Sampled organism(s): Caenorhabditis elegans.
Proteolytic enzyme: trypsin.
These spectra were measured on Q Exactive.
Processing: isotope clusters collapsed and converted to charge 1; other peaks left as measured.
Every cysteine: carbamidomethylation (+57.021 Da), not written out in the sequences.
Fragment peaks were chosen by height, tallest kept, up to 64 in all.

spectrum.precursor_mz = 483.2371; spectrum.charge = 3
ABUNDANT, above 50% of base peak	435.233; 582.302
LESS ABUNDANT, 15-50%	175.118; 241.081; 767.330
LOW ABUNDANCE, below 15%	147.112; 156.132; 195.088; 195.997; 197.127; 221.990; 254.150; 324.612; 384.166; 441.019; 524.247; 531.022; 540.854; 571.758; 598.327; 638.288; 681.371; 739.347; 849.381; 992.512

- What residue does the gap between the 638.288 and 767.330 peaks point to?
  Gap: 129.042 | Match: glutamate (E) | Residue mass: 129.043

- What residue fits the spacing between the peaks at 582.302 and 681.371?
  Gap of 99.069 observed, consistent with residue mass 99.068 for valine (V).

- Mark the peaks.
  175.118: y1 +R, 435.233: y3 +PY, 582.302: y4 +F, 681.371: y5 +V, 195.088: b2 +HG, 524.247: b5 +TLD, 638.288: b6 +N, 767.330: b7 +E, 384.166: b7^2+, 849.381: b8-NH3

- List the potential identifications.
  HGTLDNEVFPYR (0.99)